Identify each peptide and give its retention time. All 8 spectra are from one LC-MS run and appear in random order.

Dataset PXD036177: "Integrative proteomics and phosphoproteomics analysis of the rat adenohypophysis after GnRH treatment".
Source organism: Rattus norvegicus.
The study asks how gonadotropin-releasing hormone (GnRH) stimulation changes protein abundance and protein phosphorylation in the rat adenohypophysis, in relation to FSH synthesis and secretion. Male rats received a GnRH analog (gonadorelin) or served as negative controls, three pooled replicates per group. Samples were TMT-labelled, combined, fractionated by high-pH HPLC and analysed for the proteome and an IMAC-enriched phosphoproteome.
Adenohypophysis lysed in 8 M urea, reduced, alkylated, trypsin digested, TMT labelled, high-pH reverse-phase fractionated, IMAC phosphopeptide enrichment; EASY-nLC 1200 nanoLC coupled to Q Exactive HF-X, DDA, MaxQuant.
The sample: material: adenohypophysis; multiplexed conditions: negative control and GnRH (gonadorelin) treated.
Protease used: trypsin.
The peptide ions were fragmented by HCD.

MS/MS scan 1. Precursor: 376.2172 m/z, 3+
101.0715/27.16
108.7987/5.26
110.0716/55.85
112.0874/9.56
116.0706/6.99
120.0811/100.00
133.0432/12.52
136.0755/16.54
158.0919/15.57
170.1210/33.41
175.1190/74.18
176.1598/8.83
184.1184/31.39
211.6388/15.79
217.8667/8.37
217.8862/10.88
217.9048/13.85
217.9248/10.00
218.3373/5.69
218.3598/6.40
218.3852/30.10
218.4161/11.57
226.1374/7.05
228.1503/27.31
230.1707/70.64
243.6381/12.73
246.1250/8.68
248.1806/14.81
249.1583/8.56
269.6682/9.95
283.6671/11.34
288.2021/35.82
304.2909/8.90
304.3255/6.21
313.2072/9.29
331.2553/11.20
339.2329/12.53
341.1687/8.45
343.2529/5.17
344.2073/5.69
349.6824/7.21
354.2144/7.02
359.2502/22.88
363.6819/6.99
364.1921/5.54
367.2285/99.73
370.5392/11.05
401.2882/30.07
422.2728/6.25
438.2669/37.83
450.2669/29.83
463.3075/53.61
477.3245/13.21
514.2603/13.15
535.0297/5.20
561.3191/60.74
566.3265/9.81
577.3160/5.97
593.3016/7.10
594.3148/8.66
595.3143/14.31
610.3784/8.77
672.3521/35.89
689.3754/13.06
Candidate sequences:
1) [TMT6plex]-HAQC[Carbamidomethyl]LLR (99%)
Ions assigned: 101.07 immonium Q | 110.07 immonium H | 112.09 immonium R-NH3 | 133.04 immonium C(cam) | 158.09 y1-NH3 | 175.12 y1 | 184.12 b1++ | 230.17 intact tag | 283.67 b3++ | 288.20 y2 | 339.23 a1 | 363.68 b4++ | 367.23 b1 | 370.54 precursor-NH3+++ | 401.29 y3 | 438.27 b2 | 561.32 y4 | 566.33 b3 | 672.35 y5-NH3 | 689.38 y5
tR = 14.7 min

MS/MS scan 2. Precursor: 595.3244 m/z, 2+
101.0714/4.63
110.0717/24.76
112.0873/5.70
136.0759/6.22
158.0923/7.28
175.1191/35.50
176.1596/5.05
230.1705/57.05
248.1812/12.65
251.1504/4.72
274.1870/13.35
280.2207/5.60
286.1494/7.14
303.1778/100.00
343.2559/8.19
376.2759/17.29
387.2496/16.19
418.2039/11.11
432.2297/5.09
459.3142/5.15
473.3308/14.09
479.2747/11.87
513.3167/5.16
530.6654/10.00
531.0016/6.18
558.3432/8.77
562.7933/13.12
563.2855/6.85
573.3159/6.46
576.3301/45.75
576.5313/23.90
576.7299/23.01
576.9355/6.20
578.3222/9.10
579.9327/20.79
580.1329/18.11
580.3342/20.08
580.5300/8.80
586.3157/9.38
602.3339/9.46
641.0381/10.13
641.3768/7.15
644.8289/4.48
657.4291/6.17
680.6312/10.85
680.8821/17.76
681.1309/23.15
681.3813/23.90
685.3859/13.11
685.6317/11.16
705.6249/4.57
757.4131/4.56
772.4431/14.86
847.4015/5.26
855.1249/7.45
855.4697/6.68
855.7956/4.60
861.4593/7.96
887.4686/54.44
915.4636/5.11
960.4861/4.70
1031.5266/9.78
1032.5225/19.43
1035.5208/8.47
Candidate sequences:
1) [TMT6plex]-LNTVDDQR (98%)
Ions assigned: 101.07 immonium Q | 112.09 immonium R-NH3 | 158.09 y1-NH3 | 175.12 y1 | 230.17 intact tag | 286.15 y2-NH3 | 303.18 y2 | 343.26 b1 | 418.20 y3 | 558.34 b3 | 586.32 precursor-H2O++ | 772.44 b5 | 847.40 y7 | 887.47 b6
tR = 18.8 min

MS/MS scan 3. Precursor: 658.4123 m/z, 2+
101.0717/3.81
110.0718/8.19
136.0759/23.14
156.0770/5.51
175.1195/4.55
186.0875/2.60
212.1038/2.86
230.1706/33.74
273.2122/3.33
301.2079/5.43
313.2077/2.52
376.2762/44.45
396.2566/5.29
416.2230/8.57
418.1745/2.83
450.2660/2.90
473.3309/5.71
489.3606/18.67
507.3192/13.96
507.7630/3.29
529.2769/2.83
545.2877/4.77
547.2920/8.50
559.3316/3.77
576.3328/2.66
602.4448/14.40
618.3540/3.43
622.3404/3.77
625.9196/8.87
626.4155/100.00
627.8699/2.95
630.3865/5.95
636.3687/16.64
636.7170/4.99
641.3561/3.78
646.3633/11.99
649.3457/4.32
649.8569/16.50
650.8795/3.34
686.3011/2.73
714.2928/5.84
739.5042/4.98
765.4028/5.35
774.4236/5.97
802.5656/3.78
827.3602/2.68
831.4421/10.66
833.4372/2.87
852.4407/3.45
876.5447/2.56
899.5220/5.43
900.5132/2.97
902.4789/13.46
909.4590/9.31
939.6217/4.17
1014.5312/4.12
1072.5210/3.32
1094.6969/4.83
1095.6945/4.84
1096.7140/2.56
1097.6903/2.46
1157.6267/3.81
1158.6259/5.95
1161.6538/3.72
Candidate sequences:
1) [TMT6plex]-M[Oxidation]HSLLIK[TMT6plex] (95%)
Ions assigned: 110.07 immonium H | 230.17 intact tag | 376.28 y1 | 450.27 b2-CH4SO | 489.36 y2 | 602.44 y3 | 626.42 precursor-CH4SO++ | 802.57 y5 | 939.62 y6
Apparently also in the isolation window: [TMT6plex]-ESTVQGAYGSEEMK[TMT6plex]/3 at m/z 658.67, with 507.32 y2 | 547.29 b3 | 646.36 b4 | 765.40 y4 | 774.42 b5 | 831.44 b6 | 852.44 y5 | 902.48 b7 | 909.46 y6 | 1072.52 y7
tR = 26.8 min

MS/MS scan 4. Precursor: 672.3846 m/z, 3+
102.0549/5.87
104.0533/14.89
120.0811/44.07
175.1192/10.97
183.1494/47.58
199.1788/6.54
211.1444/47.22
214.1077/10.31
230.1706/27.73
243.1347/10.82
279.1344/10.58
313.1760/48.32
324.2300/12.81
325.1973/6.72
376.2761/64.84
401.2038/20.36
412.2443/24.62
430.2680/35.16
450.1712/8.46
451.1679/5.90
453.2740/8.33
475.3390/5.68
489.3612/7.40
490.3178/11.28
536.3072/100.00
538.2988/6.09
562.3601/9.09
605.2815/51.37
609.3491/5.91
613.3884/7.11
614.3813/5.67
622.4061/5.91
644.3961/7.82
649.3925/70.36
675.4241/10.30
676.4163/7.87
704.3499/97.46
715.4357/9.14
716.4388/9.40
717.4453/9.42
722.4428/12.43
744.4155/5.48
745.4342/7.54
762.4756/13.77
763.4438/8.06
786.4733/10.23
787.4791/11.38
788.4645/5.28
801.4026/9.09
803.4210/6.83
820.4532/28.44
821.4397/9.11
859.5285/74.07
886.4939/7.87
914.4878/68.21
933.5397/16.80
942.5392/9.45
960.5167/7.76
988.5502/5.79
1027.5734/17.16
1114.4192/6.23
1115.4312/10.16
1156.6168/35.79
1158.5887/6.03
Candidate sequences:
1) [TMT6plex]-MEDVPLLEPLIC[Carbamidomethyl]K[TMT6plex] (99%)
Ions assigned: 102.05 immonium E | 104.05 immonium M | 183.15 internal PL-CO | 211.14 internal PL | 230.17 intact tag | 243.13 internal LE | 324.23 internal PLL | 325.20 y3++ | 376.28 y1 | 430.27 y5++ | 453.27 internal PLLE | 536.31 y2 | 605.28 b3 | 649.39 y3 | 704.35 b4 | 762.48 y4 | 763.44 y11++ | 801.40 b5 | 859.53 y5 | 886.49 a6 | 914.49 b6 | 1027.57 b7 | 1156.62 b8
tR = 53.2 min

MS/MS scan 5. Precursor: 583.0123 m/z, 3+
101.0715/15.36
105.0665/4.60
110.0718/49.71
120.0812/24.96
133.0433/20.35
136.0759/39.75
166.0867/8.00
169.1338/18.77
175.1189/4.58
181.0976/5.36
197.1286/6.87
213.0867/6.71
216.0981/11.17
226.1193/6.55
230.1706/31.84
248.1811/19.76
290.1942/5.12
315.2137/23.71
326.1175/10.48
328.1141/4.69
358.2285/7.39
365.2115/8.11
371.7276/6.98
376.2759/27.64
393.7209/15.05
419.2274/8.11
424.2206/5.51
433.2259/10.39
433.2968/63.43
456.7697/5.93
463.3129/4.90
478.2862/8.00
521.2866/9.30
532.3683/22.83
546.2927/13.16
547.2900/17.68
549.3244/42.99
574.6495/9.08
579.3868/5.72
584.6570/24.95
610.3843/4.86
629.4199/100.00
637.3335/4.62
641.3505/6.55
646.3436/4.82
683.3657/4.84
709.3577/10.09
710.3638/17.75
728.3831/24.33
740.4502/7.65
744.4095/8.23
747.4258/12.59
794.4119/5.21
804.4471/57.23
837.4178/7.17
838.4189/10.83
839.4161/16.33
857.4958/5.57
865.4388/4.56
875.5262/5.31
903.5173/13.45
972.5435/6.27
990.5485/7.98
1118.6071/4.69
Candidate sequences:
1) [TMT6plex]-FTAPTGVSQPVGK[TMT6plex] (99%)
Ions assigned: 101.07 immonium Q | 120.08 immonium F | 169.13 internal PV-CO | 197.13 internal PV | 216.10 internal SQ | 226.12 internal QP | 230.17 intact tag | 315.21 y4++ | 376.28 y1 | 433.30 y2 | 478.29 b2 | 532.37 y3 | 549.32 b3 | 629.42 y4 | 740.45 y5-NH3 | 747.43 b5 | 804.45 b6 | 875.53 a7 | 903.52 b7 | 972.54 b8-H2O | 990.55 b8 | 1118.61 b9
tR = 37.3 min

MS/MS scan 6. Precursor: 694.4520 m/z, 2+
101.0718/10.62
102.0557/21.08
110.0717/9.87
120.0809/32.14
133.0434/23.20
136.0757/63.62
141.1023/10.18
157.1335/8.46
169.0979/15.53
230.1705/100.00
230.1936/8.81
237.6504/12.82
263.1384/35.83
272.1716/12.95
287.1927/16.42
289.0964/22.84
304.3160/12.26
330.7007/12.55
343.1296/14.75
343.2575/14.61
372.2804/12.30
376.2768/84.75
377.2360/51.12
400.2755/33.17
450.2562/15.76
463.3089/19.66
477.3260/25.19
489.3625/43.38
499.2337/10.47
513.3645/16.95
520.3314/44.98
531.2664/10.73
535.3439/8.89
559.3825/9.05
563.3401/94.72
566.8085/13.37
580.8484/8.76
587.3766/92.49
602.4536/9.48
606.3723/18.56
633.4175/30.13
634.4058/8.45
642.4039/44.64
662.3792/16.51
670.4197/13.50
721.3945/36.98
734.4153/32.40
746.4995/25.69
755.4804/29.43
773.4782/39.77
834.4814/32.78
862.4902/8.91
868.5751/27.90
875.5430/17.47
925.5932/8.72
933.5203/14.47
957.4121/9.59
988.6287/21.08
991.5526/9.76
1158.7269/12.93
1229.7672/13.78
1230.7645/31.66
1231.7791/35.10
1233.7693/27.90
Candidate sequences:
1) [TMT6plex]-GIIELLGSK[TMT6plex] (99%)
Ions assigned: 102.06 immonium E | 230.17 intact tag | 287.19 b1 | 372.28 a2 | 376.28 y1 | 400.28 b2 | 463.31 y2 | 513.36 b3 | 520.33 y3 | 633.42 y4 | 642.40 b4 | 746.50 y5 | 868.58 b6 | 875.54 y6 | 925.59 b7 | 988.63 y7
Apparently also in the isolation window: [TMT6plex]-YGIPLC[Carbamidomethyl]QAILDETK[TMT6plex]/3 at m/z 693.73, with 450.26 b2 | 477.33 y2 | 563.34 b3 | 606.37 y3 | 721.39 y4 | 773.48 b5 | 834.48 y5
tR = 49.3 min

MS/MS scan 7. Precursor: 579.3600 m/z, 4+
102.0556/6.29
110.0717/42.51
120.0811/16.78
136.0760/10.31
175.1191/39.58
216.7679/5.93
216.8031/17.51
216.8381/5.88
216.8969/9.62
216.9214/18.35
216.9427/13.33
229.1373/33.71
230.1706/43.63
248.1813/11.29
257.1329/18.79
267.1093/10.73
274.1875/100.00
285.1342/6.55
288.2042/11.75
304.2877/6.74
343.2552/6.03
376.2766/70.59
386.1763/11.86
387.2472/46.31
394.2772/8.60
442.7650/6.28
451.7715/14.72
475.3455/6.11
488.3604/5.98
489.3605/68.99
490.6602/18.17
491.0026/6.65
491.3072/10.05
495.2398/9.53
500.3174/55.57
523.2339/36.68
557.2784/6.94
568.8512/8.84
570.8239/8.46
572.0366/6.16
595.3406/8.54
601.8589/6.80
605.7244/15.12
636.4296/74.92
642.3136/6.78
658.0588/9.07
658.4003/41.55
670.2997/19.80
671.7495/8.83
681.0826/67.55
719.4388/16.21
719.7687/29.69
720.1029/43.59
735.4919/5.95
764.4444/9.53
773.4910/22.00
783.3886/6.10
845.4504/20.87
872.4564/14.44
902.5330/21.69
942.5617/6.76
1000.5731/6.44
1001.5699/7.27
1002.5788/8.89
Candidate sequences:
1) [TMT6plex]-LSK[TMT6plex]PDLK[TMT6plex]PFTPEVR (99%)
Ions assigned: 102.06 immonium E | 120.08 immonium F | 175.12 y1 | 230.17 intact tag | 274.19 y2 | 343.26 b1 | 394.28 b3++ | 490.66 b7+++ | 491.31 b5-H2O++ | 500.32 b5++ | 572.04 b9+++ | 601.86 y8++ | 605.72 b10+++ | 658.06 y13+++ | 658.40 y9++ | 681.08 b12+++ | 735.49 b7++ | 764.44 y11++ | 845.45 y7
tR = 41.4 min

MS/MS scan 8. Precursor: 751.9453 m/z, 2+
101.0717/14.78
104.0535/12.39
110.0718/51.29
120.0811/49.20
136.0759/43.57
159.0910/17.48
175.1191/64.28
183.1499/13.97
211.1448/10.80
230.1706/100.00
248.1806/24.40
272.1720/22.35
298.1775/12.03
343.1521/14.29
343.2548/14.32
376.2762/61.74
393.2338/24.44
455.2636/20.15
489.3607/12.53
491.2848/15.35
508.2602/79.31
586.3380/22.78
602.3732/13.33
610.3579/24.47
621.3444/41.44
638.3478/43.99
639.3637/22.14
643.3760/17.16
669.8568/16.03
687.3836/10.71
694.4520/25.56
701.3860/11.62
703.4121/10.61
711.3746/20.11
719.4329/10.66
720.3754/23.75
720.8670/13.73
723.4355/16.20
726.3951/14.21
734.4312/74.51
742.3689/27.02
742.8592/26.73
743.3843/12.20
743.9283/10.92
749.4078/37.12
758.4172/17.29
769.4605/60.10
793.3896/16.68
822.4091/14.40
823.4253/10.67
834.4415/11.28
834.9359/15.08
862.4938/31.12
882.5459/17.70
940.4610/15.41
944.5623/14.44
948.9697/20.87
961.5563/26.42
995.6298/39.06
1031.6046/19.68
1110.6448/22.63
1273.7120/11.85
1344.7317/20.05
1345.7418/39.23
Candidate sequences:
1) [TMT6plex]-YDILPLSPLSR (99%)
Ions assigned: 136.08 immonium Y | 175.12 y1 | 230.17 intact tag | 298.18 internal PLS | 393.23 b1 | 455.26 y4-NH3 | 508.26 b2 | 621.34 b3 | 734.43 b4 | 769.46 y7 | 882.55 y8 | 944.56 b6 | 995.63 y9 | 1031.60 b7 | 1110.64 y10
tR = 49.3 min